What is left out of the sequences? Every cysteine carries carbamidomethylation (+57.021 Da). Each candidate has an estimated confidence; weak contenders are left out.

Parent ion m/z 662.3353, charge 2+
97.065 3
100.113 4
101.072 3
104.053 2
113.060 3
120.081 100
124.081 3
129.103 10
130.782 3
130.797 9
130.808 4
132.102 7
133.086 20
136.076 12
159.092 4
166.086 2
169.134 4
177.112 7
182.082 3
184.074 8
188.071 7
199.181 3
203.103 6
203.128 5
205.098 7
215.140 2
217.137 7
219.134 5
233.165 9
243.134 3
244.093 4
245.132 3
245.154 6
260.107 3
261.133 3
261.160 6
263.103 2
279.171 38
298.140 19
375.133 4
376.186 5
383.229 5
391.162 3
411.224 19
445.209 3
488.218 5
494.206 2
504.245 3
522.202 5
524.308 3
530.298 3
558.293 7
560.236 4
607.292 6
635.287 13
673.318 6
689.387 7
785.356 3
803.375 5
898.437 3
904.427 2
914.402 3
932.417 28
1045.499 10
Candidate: IMQDFPAEIFL
Confidence: confident, 99%
Competing matches: n/a
PTMs: none; Formula: C63H94N12O17S; Intensity explained: 63%; Bond coverage: 7 of 10; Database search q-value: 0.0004; Source protein: Rotatin (RTTN, Q86VV8); Organism: Homo sapiens; Precursor neutral mass: 1322.656 Da
Assigned peaks: 132.102: y1, 279.171: y2, 689.387: y6, 245.132: b2, 488.218: b4, 635.287: b5, 803.375: b7, 932.417: b8, 1045.499: b9, 261.160: y2-18, 914.402: b8-18, 217.137: a2, 607.292: a5, 904.427: a8, 215.140: int(EI-28), 243.134: int(EI), 244.093: int(QD), 260.107: int(MQ), 263.103: int(DF), 298.140: int(PAE), 375.133: int(MQD), 391.162: int(QDF), 411.224: int(PAEI), 445.209: int(FPAE), 522.202: int(MQDF), 558.293: int(PAEIF), 101.072: immonium Q, 104.053: immonium M, 120.081: immonium F

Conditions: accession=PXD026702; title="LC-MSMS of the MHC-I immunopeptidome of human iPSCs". The sample derives from Homo sapiens. No protease was added before measurement. Which instrument? Q Exactive HF.